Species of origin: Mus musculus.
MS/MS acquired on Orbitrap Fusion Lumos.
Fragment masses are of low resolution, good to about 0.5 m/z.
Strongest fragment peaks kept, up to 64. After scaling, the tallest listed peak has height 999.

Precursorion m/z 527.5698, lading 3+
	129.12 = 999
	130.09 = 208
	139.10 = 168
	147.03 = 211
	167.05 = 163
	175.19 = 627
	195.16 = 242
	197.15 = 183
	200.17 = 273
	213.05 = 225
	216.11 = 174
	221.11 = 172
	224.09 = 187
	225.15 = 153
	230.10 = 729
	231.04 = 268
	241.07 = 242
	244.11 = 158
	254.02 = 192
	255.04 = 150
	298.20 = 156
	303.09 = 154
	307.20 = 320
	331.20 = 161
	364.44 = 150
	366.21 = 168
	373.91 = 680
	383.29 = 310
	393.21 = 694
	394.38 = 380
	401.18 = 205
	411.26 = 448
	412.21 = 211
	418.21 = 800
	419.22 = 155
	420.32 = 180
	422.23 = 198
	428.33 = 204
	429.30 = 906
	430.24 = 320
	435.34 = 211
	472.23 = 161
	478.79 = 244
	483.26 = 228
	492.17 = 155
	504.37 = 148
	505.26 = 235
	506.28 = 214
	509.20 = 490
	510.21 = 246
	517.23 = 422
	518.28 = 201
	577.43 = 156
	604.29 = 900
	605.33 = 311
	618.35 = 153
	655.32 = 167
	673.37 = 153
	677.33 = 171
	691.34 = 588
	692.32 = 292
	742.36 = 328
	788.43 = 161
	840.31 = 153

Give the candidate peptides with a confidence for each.
EEAKPAS[Phospho]PSSVQDR
Reliability: near certain, 99%

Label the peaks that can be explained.
y(1): 175.19
b(4)(2+): 230.10
b(2)-18: 241.07
y(3)-17: 401.18
y(3): 418.21
y(3) iso1: 419.22
y(8)-98(2+): 429.30
y(4): 517.23
y(11)-98(2+): 577.43
y(5): 604.29
y(5) iso1: 605.33
y(6)-18: 673.37
y(13)-98(2+): 677.33
y(6): 691.34
y(6) iso1: 692.32
y(7): 788.43